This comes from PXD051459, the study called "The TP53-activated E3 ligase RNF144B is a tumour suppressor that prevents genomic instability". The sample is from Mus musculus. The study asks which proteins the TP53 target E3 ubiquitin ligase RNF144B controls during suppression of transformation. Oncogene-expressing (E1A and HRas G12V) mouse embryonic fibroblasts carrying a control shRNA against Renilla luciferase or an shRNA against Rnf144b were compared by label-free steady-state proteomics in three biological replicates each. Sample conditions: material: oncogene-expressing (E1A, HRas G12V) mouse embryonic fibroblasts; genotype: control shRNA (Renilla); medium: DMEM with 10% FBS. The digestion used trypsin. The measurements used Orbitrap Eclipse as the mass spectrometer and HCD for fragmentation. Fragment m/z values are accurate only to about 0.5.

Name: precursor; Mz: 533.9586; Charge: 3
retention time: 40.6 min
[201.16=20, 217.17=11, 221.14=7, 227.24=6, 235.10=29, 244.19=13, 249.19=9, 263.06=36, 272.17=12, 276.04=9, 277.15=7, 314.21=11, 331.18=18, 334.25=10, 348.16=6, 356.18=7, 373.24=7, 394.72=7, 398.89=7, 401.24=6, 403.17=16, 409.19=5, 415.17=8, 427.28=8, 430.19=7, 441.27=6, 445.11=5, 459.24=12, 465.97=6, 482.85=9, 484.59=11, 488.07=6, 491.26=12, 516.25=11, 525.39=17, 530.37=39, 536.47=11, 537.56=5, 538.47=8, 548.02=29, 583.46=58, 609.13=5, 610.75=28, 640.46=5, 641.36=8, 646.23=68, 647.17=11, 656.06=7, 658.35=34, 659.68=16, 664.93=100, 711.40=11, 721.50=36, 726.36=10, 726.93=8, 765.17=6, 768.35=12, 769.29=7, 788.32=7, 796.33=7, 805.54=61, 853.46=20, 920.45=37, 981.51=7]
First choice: SAIYALQGHSVAVQR (near certain, 99%)
Mods: none | Elemental formula: C70H114N22O21 | Monoisotopic mass: 1598.8529 Da | Precursor error: +0.7 ppm | Share of listed intensity explained: 32% | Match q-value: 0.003 | Source protein: Superkiller complex protein 3 (Skic3, F8VPK0) | Taxon: Mus musculus | Measured neutral mass: 1598.854 Da | Order not fixed by the main ion series: S1-A2, H9-R15
Annotation:
| m/z | ion |
|---|---|
| 796.33 | y7 |
| 398.89 | y7 2+ |
| 853.46 | y8 |
| 427.28 | y8 2+ |
| 981.51 | y9 |
| 491.26 | y9 2+ |
| 548.02 | y10 2+ |
| 583.46 | y11 2+ |
| 664.93 | y12 2+ |
| 721.50 | y13 2+ |
| 272.17 | b3 |
| 403.17 | b8 2+ |
| 641.36 | y6-H2O |
| 244.19 | a3 |